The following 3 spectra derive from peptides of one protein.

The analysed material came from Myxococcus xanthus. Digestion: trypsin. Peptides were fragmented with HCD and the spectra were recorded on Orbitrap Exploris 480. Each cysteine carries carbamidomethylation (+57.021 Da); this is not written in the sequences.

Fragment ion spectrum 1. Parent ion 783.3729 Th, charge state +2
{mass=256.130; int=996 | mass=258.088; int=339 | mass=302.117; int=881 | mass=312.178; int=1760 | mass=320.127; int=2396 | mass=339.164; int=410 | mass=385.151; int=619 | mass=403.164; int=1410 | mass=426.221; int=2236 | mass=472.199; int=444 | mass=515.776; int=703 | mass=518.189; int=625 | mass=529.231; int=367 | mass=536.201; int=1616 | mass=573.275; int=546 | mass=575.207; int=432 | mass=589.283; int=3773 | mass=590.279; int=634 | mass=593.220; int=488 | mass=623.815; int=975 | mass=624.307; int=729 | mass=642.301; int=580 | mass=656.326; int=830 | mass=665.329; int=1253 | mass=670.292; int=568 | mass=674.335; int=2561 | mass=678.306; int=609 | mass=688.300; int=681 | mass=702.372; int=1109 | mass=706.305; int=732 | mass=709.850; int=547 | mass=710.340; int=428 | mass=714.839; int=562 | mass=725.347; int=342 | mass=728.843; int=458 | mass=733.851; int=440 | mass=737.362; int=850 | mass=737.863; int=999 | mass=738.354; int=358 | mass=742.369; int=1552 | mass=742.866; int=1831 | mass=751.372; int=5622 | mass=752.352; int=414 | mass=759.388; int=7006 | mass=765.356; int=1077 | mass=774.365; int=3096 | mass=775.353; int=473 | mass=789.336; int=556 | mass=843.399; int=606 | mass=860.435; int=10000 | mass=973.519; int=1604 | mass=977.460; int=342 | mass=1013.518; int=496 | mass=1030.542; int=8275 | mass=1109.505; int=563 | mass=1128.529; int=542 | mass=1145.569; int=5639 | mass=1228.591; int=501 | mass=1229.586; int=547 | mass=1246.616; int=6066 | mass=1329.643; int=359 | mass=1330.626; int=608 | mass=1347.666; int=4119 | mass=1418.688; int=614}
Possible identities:
#1 M[Oxidation]ATTDGLTGLYNHR, probability 0.99
Ions assigned: y7 = 860.435 | y9 = 1030.542 | y6 = 759.388 | y11 = 1246.616 | y10 = 1145.569 | precursor-CH4SO(2+) = 751.372 | y12 = 1347.666 | y4 = 589.283 | precursor-H2O(2+) = 774.365 | y12(2+) = 674.335 | b3 = 320.127 | y3 = 426.221 | y2 = 312.178 | b5 = 536.201 | y8 = 973.519 | y6-NH3 = 742.369 | b4-H2O = 403.164 | y12-H2O(2+) = 665.329 | y5 = 702.372 | b3-CH4SO = 256.130 | y11(2+) = 623.815 | b3-H2O = 302.117 | b7 = 706.305 | y9(2+) = 515.776 | b7-H2O = 688.300 | b5-H2O = 518.189 | y13 = 1418.688 | y12-NH3 = 1330.626 | y13(2+) = 709.850 | y11-NH3 = 1229.586 | y9-NH3 = 1013.518 | b6 = 593.220 | b6-H2O = 575.207 | y12-H2O = 1329.643 | b10 = 977.460

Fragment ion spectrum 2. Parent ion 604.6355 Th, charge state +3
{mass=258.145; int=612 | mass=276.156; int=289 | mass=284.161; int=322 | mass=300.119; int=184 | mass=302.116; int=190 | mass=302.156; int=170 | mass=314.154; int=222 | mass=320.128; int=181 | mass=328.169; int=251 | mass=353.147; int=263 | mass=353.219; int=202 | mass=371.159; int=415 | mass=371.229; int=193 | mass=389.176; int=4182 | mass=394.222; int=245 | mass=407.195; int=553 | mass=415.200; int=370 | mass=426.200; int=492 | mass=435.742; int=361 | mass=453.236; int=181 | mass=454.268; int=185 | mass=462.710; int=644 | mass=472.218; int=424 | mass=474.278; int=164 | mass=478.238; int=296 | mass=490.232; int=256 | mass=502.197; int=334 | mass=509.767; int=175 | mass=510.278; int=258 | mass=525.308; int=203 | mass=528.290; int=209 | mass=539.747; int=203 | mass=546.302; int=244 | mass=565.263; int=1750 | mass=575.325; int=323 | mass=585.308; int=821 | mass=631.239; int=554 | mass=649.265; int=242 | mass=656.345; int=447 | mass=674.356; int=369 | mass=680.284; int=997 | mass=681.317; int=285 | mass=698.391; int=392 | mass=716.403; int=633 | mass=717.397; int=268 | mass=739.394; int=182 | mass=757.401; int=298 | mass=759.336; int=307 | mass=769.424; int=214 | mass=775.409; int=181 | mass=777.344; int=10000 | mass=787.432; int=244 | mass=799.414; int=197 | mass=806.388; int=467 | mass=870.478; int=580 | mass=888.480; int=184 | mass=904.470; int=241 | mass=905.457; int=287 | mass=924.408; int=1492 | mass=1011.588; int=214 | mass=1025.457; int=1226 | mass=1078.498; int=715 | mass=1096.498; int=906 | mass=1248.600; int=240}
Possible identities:
#1 ITMSLGIATFPDSAMEK, probability 0.99
Ions assigned: y7 = 777.344 | y7(2+) = 389.176 | y5 = 565.263 | y8 = 924.408 | y9 = 1025.457 | y6 = 680.284 | y10 = 1096.498 | b6-H2O = 585.308 | y10-H2O = 1078.498 | y8(2+) = 462.710 | b7 = 716.403 | y2-H2O = 258.145 | b9-H2O = 870.478 | PDSAME internal = 631.239 | y3 = 407.195 | PDSA internal = 371.159 | b7-H2O = 698.391 | b4-H2O = 415.200 | PDSAM internal = 502.197 | y7-H2O = 759.336 | y4 = 478.238 | y2 = 276.156 | b3-H2O = 328.169 | b5 = 546.302 | b8 = 787.432 | y12-H2O = 1248.600 | b8-H2O = 769.424 | b5-H2O = 528.290 | y10-H2O(2+) = 539.747 | SLGI internal = 371.229 | TMS-H2O internal = 302.116 | b9 = 888.480 | PDS internal = 300.119 | TMS internal = 320.128

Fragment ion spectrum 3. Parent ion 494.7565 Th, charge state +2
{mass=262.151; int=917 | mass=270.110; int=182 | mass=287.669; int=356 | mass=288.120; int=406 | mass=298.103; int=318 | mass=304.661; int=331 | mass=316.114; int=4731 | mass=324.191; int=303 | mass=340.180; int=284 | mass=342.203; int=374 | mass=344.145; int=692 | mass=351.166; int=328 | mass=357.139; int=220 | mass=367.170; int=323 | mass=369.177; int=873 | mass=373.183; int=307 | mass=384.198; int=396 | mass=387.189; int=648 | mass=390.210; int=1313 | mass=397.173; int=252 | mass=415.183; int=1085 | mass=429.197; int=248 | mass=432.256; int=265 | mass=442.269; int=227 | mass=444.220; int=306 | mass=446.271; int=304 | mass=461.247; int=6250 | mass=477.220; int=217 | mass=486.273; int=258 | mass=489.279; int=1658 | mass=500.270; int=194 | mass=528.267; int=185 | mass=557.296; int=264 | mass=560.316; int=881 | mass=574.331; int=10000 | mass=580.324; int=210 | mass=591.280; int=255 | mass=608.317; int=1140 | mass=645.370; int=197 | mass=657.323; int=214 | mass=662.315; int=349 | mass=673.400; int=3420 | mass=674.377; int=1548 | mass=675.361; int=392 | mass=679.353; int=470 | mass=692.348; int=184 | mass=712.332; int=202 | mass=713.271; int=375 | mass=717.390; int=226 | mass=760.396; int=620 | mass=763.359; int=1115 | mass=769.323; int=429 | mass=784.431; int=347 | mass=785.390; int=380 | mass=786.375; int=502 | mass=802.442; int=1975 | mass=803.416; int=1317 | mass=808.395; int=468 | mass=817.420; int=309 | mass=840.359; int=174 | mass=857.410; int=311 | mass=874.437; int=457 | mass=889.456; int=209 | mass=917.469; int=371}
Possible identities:
#1 ADEVLAQSR, probability 0.99
Ions assigned: y5 = 574.331 | y4 = 461.247 | b3 = 316.114 | y6 = 673.400 | y7 = 802.442 | y3 = 390.210 | b4 = 415.183 | y2 = 262.151 | DEV internal = 344.145 | a4 = 387.189 | a3 = 288.120 | EVL internal = 342.203 | y8 = 917.469 | y5(2+) = 287.669 | y7-H2O = 784.431 | b3-H2O = 298.103 | y3-NH3 = 373.183 | y4-NH3 = 444.220 | EVL-H2O internal = 324.191 | b4-H2O = 397.173 | a5 = 500.270 | b5 = 528.267
Probably co-isolated: HASAQIAENAGSVAR [z=3] - b4 = 367.170 | y4 = 432.256 | y5 = 489.279 | y6 = 560.316 | b6 = 608.317 | b7 = 679.353 | b8 = 808.395 | y9 = 874.437

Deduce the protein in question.
diguanylate cyclase (HNV28_36875, A0A7Y4IR32).

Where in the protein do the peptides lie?
MATTDGLTGLYNHR (544-557), ADEVLAQSR (563-571), ITMSLGIATFPDSAMEK (665-681).

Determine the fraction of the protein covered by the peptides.
40 of 722 residues covered (6%).